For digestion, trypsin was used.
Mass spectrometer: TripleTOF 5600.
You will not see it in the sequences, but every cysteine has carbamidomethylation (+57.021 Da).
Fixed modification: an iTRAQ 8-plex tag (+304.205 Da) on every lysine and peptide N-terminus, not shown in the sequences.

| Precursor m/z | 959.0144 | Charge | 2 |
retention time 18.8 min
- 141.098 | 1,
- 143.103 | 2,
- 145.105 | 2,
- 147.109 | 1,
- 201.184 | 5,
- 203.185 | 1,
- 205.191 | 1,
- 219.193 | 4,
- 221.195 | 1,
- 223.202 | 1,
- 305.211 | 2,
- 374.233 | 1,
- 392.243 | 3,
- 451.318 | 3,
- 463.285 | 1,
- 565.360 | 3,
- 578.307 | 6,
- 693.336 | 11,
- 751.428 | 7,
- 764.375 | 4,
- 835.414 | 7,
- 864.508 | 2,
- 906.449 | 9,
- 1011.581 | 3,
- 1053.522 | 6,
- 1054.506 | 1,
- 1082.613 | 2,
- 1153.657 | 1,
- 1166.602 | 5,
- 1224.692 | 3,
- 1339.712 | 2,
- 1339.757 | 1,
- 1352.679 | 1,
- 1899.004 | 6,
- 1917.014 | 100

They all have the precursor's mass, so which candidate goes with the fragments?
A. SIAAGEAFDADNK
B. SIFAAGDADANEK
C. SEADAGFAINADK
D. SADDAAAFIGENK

D fits best. Number of matched b and y ions: 6 for A, 2 for B, 8 for C and 19 for D.

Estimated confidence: 99%
Peak labels: whole tag at 305.21 | b1 at 392.24 | y1 at 451.32 | b2 at 463.29 | y2 at 565.36 | b3 at 578.31 | b4 at 693.34 | y4 at 751.43 | b5 at 764.38 | b6 at 835.41 | y5 at 864.51 | b7 at 906.45 | y6 at 1011.58 | b8 at 1053.52 | y7 at 1082.61 | y8 at 1153.66 | b9 at 1166.60 | y9 at 1224.69 | y10 at 1339.71 | b11 at 1352.68 | prec at 1917.01